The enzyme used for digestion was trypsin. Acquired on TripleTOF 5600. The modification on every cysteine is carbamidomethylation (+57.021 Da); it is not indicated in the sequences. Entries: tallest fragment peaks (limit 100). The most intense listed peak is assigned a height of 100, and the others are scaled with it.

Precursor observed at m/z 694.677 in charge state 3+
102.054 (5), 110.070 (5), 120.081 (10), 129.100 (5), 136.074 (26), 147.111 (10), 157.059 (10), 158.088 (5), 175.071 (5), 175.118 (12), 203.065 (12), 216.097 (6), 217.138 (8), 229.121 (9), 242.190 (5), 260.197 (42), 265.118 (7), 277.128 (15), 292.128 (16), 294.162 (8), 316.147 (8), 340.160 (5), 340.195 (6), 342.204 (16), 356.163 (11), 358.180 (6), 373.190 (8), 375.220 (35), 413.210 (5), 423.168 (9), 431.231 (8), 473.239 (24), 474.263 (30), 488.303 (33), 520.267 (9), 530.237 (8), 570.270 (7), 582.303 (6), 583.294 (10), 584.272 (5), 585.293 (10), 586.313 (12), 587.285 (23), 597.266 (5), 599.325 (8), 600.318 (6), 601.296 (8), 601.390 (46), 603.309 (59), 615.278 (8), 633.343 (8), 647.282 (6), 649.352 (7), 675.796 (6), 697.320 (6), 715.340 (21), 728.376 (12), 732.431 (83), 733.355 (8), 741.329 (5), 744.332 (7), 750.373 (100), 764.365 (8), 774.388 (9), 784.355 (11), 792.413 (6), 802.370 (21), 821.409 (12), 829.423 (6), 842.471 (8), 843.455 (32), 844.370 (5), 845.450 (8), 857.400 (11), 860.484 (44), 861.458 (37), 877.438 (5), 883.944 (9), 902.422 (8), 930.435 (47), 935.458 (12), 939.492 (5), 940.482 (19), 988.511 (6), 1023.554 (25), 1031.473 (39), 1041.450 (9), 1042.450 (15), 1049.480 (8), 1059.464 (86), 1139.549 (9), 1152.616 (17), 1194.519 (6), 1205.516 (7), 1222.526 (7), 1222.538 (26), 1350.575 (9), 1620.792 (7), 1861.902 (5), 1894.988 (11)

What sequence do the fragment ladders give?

The 3+ precursor at m/z 694.677 corresponds to a neutral mass of 2081.009 Da.

From the C-terminus, the y series, with water plus one proton (19.018) as its origin:
y1 147.111: +128.093 = K
y2 260.197: +113.086 = L/I
y3 375.220: +115.023 = D
y4 488.303: +113.083 = L/I
y5 601.390: +113.087 = L/I
y6 732.431: +131.041 = M
y7 860.484: +128.053 = Q
y8 1023.554: +163.070 = Y
y9 1152.616: +129.062 = E
MH+ exceeds the last y ion by 929.40, corresponding to residues not identified by this step

b ions: N-terminus first, starting mass one proton (1.007):
b2 203.065: +202.058 = a gap that fits A + M, or D + S (order open)
b3 316.147: +113.082 = L/I
b5 587.285: +271.138 = a gap that fits D + R (order open)
b6 715.340: +128.055 = Q
b7 802.370: +87.030 = S
b8 930.435: +128.065 = Q
b9 1059.464: +129.029 = E
b10 1222.538: +163.074 = Y

From these steps alone: [gap 202.058]L[gap 271.138]QSQEYQMLLDLK. Mass does not tell L from I, so L stands for either.

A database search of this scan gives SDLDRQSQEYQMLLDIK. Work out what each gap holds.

- SD: calculated 202.059, observed 202.058
- DR: calculated 271.128, observed 271.138
The whole peptide comes to 2081.010 Da, against 2081.009 measured.

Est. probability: 99%
Annotated peaks: b9 at 1059.464 | y6 at 732.431 | b8 at 930.435 | y5 at 601.390 | y7 at 860.484 | y2 at 260.197 | a9 at 1031.473 | y3 at 375.220 | y4 at 488.303 | y7-NH3 at 843.455 | immonium Y at 136.074 | b10 at 1222.538 | y8 at 1023.554 | internal-MLLD at 473.239 | b5 at 587.285 | b6 at 715.340 | b7 at 802.370 | y15++ at 940.482 | y9 at 1152.616 | internal-LLD at 342.204 | internal-YQ at 292.128 | b9-NH3 at 1042.450 | b2 at 203.065 | b7-H2O at 784.355 | y1 at 147.111 | y14++ at 883.944 | b9-H2O at 1041.450 | b11 at 1350.575 | internal-YQM at 423.168 | b3 at 316.147 | y7-H2O at 842.471 | internal-QML at 373.190 | b9++ at 530.237 | b10-NH3 at 1205.516 | b11++ at 675.796 | b6-H2O at 697.320 | internal-QS at 216.097 | a2 at 175.071 | immonium E at 102.054 | b12++ at 741.329